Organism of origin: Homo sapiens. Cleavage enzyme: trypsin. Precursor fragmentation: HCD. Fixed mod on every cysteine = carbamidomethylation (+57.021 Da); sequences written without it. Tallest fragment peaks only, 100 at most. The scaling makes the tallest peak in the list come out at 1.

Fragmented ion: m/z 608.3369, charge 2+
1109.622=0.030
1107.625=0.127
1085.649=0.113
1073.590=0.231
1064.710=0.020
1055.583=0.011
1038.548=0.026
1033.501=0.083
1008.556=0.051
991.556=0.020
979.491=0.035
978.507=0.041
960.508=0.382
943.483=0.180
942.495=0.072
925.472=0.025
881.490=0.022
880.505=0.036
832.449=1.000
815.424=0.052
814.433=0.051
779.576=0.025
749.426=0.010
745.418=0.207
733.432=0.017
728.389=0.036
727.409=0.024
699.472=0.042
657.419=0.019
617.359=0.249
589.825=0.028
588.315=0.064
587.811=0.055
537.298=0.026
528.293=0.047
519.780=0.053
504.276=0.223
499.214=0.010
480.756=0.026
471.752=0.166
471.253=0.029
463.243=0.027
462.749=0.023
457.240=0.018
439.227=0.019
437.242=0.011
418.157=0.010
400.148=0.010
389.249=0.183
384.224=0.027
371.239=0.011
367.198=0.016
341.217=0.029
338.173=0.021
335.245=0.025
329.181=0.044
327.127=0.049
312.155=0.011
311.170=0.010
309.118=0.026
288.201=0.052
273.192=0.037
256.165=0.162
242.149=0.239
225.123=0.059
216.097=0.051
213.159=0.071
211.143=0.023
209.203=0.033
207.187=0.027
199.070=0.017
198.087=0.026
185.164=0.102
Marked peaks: internal QS-H2O = 198.087 | internal QS = 216.097 | internal LQ = 242.149 | b2 = 256.165 | y2 = 288.201 | internal LQS-H2O = 311.170 | internal LQS = 329.181 | b3-NH3 = 367.198 | y3-H2O = 371.239 | b3 = 384.224 | y3 = 389.249 | internal LQSQ = 457.240 | b4 = 471.253 | y8-H2O^2+ = 471.752 | y8^2+ = 480.756 | y4 = 504.276 | y9-H2O^2+ = 528.293 | y9^2+ = 537.298 | y5 = 617.359 | y6-H2O = 727.409 | y6-NH3 = 728.389 | y6 = 745.418 | y7-H2O = 814.433 | y7-NH3 = 815.424 | y7 = 832.449 | y8-H2O = 942.495 | y8-NH3 = 943.483 | y8 = 960.508 | y9-H2O = 1055.583 | y9 = 1073.590
First choice: (carb)-VLQSQLDTLR - almost certain, 99%
Modifications: carbamylation on the N-terminus | Explained intensity: 71% | Backbone bonds with an ion: 8 of 9 | Protein: Tripartite motif-containing protein 3 (TRIM3, O75382) | Protein positions: 233-242 | Protein's organism: Homo sapiens